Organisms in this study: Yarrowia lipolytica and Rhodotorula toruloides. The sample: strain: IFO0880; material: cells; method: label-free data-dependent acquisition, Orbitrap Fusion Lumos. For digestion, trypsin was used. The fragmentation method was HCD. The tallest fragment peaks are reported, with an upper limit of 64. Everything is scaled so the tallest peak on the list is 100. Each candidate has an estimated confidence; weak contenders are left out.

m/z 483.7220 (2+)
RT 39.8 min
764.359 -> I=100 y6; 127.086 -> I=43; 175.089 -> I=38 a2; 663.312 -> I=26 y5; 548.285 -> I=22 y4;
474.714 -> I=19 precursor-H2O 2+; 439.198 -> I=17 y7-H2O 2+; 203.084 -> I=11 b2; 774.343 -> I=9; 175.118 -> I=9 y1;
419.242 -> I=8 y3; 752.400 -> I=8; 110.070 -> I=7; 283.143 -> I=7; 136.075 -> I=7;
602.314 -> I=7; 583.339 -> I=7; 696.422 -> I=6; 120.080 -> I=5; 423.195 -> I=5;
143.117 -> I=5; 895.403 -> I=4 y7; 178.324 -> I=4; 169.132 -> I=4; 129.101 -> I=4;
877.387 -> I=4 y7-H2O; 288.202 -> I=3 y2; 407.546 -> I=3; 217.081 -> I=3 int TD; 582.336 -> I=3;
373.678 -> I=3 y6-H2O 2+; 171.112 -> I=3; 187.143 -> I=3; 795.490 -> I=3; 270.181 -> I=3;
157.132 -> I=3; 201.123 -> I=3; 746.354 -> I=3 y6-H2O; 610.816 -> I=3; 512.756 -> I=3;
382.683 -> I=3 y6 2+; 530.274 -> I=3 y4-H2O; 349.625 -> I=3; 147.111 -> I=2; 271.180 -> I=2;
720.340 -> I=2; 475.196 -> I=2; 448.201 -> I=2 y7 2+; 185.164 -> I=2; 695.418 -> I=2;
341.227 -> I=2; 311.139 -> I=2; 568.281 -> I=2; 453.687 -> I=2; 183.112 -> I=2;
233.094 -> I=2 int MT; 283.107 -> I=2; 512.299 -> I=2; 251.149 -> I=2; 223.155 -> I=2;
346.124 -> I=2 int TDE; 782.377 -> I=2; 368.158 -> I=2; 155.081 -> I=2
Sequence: AMTDEMLR
Chance of being right: 0.99
Monoisotopic mass: 965.4310 Da | Explained intensity: 59% | Backbone bonds with an ion: 7 of 7 | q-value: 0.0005 | Precursor neutral mass: 965.429 Da